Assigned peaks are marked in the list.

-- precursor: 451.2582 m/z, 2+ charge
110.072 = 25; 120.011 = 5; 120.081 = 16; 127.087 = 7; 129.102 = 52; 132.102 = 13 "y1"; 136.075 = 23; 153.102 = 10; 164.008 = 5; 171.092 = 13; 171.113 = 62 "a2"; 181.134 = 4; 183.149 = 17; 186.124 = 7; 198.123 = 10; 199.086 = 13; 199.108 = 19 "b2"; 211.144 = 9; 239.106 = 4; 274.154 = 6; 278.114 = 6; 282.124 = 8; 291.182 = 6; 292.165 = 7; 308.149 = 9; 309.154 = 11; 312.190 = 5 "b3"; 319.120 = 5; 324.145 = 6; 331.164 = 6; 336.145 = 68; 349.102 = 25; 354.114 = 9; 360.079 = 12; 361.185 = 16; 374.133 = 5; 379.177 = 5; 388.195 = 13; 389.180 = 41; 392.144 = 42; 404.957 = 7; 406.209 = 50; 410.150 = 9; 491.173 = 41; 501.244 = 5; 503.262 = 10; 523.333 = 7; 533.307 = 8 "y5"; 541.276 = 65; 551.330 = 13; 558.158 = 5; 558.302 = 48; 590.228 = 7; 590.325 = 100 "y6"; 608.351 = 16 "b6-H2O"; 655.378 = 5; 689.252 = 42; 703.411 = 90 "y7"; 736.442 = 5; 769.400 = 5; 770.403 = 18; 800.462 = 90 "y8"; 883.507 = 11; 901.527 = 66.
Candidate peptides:
* TPLGTRSGL [secure]
Mods: none | Theoretical neutral mass: 900.5029 Da | Error: -1.1 ppm | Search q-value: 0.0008 | Observed mass: 900.502 Da | Residues whose order the peaks leave open: T5-G8

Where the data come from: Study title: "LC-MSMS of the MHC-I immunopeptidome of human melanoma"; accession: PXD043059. The specimen is from Homo sapiens. Recorded for this sample: extract: MHC class I immunoprecipitated peptides. Was there a digestion step? No, the peptides were measured without protease treatment. The instrument in this experiment was orbitrap.